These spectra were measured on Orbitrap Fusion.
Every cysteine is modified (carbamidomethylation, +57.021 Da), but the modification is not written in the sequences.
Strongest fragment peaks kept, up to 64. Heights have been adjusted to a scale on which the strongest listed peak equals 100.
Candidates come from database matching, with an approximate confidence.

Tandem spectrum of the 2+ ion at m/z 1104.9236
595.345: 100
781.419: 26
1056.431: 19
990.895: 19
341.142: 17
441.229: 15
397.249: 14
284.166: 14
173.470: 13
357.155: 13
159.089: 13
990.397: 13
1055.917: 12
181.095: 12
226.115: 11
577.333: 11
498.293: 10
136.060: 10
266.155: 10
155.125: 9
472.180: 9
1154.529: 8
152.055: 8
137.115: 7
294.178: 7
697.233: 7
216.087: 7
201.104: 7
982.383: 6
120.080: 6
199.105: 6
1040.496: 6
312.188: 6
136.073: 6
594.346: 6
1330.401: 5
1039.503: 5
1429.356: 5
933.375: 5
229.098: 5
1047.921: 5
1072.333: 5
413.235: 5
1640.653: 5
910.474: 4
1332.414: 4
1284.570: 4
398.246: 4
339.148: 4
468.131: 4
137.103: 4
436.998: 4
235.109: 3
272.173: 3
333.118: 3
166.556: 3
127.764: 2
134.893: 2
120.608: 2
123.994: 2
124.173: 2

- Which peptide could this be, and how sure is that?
  1. MPQDGS(ph)DDEDEEWPTLEK(+8) (confidence 0.99)

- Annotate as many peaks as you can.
  m/z 155.125: y1
m/z 284.166: y2
m/z 397.249: y3
m/z 498.293: y4
m/z 595.345: y5
m/z 781.419: y6
m/z 910.474: y7
m/z 1039.503: y8
m/z 1154.529: y9
m/z 229.098: b2
m/z 357.155: b3
m/z 472.180: b4
m/z 137.115: y1-H2O
m/z 266.155: y2-H2O
m/z 577.333: y5-H2O
m/z 990.397: y17-H3PO4^2
m/z 339.148: b3-H2O
m/z 1072.333: b10-H3PO4
m/z 201.104: a2
m/z 1055.917: parent-H3PO4^2
m/z 181.095: int PT-H2O
m/z 199.105: int PT
m/z 226.115: int PQ
m/z 294.178: int PTL-H2O
m/z 312.188: int PTL
m/z 341.142: int PQD
m/z 441.229: int PTLE
m/z 159.089: immonium W
m/z 398.246: y3+i
m/z 990.895: y17-H3PO4^2+i
m/z 1040.496: y8+i
m/z 1056.431: parent-H3PO4^2+i

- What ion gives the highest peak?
  The peak at m/z 595.345 is assigned to y5, which represents the last 5 residues (PTLEK), charge 1+.

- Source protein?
  Bystin (BYSL, Q13895), residues 93 to 110.